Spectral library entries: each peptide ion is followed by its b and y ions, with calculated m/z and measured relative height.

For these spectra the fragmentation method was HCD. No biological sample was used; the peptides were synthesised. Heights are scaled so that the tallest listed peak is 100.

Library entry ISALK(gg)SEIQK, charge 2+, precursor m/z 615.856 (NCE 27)
147.113   29 y1
201.123   29 b2
272.160   29 b3
275.171   22 y2
385.245   9 b4
388.255   15 y3
423.738   16 y6^2+
480.280   49 y7^2+
515.798   88 y8^2+
517.298   16 y4
542.803   1 b9^2+
559.314   94 y9^2+
604.330   100 y5
627.382   28 b5
714.414   4 b6
843.457   12 b7
846.468   91 y6
956.541   12 b8
959.552   43 y7
1030.589   54 y8
1084.600   14 b9
1117.621   45 y9

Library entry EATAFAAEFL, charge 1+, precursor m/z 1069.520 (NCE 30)
132.102   18 y1
201.087   80 b2
279.170   66 y2
302.135   70 b3
373.172   93 b4
520.240   66 b5
591.277   100 b6
662.314   80 b7
791.357   41 b8

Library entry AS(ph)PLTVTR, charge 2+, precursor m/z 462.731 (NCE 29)
175.119   5 y1
239.043   7 b2
276.167   9 y2
343.713   26 y6^2+
375.235   22 y3
476.283   100 y4
589.367   68 y5
686.420   28 y6

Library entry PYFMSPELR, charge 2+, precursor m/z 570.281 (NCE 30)
175.119   6 y1
261.123   45 b2
288.203   4 y2
408.192   21 b3
514.298   17 y4
539.232   2 b4
601.330   32 y5
732.371   43 y6
879.439   100 y7
1042.503   35 y8